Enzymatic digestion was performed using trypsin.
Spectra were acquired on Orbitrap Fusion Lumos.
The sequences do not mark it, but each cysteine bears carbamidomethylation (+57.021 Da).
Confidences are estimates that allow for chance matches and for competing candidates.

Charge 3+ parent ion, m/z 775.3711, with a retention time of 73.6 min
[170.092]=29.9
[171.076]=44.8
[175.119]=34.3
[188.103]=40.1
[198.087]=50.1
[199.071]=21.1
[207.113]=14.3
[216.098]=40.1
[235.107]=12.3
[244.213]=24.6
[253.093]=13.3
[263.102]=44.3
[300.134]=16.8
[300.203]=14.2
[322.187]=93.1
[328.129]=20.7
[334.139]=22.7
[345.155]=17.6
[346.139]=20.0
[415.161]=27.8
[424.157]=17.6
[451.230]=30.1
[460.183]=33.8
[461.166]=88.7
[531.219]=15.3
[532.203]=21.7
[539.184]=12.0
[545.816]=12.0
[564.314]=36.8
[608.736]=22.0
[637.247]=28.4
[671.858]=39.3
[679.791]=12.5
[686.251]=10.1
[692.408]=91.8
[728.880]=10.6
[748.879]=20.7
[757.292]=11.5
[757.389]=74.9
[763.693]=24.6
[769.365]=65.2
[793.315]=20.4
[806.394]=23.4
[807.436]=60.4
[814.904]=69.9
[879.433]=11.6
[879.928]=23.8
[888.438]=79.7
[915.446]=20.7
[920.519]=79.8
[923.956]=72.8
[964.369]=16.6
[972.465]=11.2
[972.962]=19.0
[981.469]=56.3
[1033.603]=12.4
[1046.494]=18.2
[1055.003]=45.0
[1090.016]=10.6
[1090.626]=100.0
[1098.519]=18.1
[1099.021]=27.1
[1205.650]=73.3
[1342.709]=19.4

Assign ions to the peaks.
175.12 is y1; 322.19 is y2; 451.23 is y3; 564.31 is y4; 692.41 is y5; 807.44 is y6; 920.52 is y7; 1033.60 is y8; 1090.63 is y9; 545.82 is y9(2+); 1205.65 is y10; 1342.71 is y11; 671.86 is y11(2+); 728.88 is y12(2+); 757.39 is y13(2+); 814.90 is y14(2+); 888.44 is y15(2+); 923.96 is y16(2+); 981.47 is y17(2+); 1055.00 is y18(2+); 1098.52 is y19(2+); 216.10 is b2; 748.88 is y13-NH3(2+); 806.39 is y14-NH3(2+); 879.43 is y15-H2O(2+); 879.93 is y15-NH3(2+); 915.45 is y16-NH3(2+); 972.47 is y17-H2O(2+); 972.96 is y17-NH3(2+); 1046.49 is y18-NH3(2+); 1090.02 is y19-NH3(2+); 198.09 is b2-H2O; 199.07 is b2-NH3; 345.16 is b3-H2O; 346.14 is b3-NH3; 460.18 is b4-H2O; 461.17 is b4-NH3; 531.22 is b5-H2O; 532.20 is b5-NH3; 793.32 is b7-H2O; 608.74 is b11-H2O(2+); 637.25 is b12-H2O(2+); 188.10 is a2; 769.37 is p-H2O(3+); 207.11 is SF-CO internal; 235.11 is SF internal; 253.09 is HD internal; 263.10 is FD internal; 334.14 is FDA internal; 424.16 is DGNH internal; 1099.02 is y19(2+) 13C

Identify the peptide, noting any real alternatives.
QSFDAFDGNHDGILDKLEFR, probability 99%